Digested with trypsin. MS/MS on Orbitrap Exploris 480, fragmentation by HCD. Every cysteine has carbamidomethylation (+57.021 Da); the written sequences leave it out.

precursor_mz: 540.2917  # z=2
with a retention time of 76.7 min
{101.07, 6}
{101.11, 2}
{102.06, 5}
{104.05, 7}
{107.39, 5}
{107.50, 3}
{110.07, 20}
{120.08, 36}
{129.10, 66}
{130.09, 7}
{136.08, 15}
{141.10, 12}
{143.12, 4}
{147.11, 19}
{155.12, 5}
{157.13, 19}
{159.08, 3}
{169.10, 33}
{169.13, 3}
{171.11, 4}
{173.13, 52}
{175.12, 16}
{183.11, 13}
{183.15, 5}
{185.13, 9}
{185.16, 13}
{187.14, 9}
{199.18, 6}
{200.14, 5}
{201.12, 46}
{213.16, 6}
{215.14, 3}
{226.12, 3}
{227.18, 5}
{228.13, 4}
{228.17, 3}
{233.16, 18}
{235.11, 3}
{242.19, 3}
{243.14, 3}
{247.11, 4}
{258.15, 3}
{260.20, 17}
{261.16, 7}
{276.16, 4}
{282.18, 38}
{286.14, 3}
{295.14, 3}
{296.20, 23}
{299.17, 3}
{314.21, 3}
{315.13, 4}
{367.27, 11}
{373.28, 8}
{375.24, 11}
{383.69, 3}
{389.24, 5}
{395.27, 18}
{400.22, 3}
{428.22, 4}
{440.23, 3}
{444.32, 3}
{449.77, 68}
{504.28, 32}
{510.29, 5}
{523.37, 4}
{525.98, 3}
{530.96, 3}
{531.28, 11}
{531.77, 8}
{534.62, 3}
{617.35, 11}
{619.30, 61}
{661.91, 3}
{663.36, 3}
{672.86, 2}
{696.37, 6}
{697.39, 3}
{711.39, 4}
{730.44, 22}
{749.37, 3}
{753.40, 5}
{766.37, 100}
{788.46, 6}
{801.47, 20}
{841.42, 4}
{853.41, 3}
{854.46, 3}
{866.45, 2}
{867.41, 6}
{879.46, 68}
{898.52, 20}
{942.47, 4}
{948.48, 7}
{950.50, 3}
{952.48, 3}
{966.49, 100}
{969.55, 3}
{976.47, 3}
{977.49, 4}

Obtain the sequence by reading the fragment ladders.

Neutral mass 1078.569 Da (precursor m/z 540.2917, 2+).

y ions in order from the C-terminus, measured from water plus a proton (19.018):
y1 175.12: +156.10 = R
y3 375.24: +200.12 = possibly L/I + S, or T + V (order not shown)
y4 504.28: +129.04 = E
y5 619.30: +115.02 = D
y6 766.37: +147.07 = F
y7 879.46: +113.09 = L/I
y8 966.49: +87.03 = S
Final y -> MH+: 113.09 = L/I

Reading the b ions from the N-terminus, with a proton (1.007) as the start:
b2 201.12: +200.11 = possibly L/I + S, or T + V (order not shown)
b3 314.21: +113.09 = L/I

Combined: LSLFDE[gap 200.12]R. These steps give only the mass of each gap. Any L could be I.

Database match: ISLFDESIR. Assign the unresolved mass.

Gap 200.12 -> SI (200.116)
The peptide's calculated mass is 1078.566 Da.

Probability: 0.99
Peaks accounted for: 102.06 imm(E) | 120.08 imm(F) | 173.13 a2 | 175.12 y1 | 183.11 b2-H2O | 201.12 b2 | 233.16 internal LF-CO | 261.16 internal LF | 296.20 b3-H2O | 314.21 b3 | 375.24 y3 | 383.69 y6^2 | 440.23 y7^2 | 504.28 y4 | 619.30 y5 | 766.37 y6 | 879.46 y7 | 948.48 y8-H2O | 966.49 y8